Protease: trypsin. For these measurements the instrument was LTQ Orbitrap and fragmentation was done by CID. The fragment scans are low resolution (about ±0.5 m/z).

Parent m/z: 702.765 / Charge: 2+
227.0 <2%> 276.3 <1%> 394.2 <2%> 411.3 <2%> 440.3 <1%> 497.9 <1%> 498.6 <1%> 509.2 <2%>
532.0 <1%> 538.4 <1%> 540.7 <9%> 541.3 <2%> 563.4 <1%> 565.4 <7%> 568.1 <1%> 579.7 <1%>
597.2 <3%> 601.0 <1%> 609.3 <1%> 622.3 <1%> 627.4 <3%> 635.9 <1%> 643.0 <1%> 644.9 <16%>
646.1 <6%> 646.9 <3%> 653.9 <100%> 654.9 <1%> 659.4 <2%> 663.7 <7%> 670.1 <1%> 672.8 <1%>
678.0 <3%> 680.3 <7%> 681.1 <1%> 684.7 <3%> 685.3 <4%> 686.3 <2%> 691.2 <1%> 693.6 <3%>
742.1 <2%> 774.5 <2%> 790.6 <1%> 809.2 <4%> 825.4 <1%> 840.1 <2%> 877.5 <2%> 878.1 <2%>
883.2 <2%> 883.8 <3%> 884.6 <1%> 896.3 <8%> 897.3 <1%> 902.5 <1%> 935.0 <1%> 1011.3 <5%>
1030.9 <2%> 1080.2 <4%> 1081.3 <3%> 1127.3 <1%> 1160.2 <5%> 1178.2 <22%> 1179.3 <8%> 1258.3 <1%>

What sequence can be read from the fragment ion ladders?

The precursor ion at m/z 702.765 carries charge 2+, so its neutral mass is 1403.515 Da.

The y series goes from the C-terminus, and its starting value is water plus a proton (19.018):
y 565.4: +546.4 = an unread stretch
y 680.3: +114.9 = D
y 809.2: +128.9 = E
y 896.3: +87.1 = S
y 1011.3: +115.0 = D
y 1178.2: +166.9 = an unread stretch
From the last y ion to the whole peptide (MH+): 226.3 = perhaps E + P, or L/I + L/I (order unknown)

The b series is read from the N-terminus and starts from a proton (1.007):
b2 227.0: +226.0 = perhaps E + P, or L/I + L/I (order unknown)
b 394.2: +167.2 = an unread stretch
b 840.1: +445.9 = an unread stretch
How far from the last b ion to MH+ minus water? 546.4 = an unread stretch

Combined: {226.0}{167.2}DSED{546.4}. These steps give only the mass of each gap.

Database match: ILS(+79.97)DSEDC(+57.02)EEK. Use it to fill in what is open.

226.0 Da is IL, whose residues add up to 226.168.
167.2 Da is S(+79.97), whose residues add up to 166.998.
546.4 Da is C(+57.02)EEK, whose residues add up to 546.211.
The whole peptide comes to 1403.516 Da, against 1403.515 measured.

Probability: 99%
Peak identities: 565.4 -> y4, 680.3 -> y5, 809.2 -> y6, 896.3 -> y7, 1011.3 -> y8, 1178.2 -> y9, 646.1 -> y10(2+), 227.0 -> b2, 394.2 -> b3, 840.1 -> b7, 878.1 -> y7-18, 1080.2 -> y9-98, 540.7 -> y9-98(2+), 597.2 -> y10-98(2+), 411.3 -> b4-98, 627.4 -> b6-98, 742.1 -> b7-98, 653.9 -> parent-98(2+), 897.3 -> y7 M+1, 1081.3 -> y9-98 M+1, 1179.3 -> y9 M+1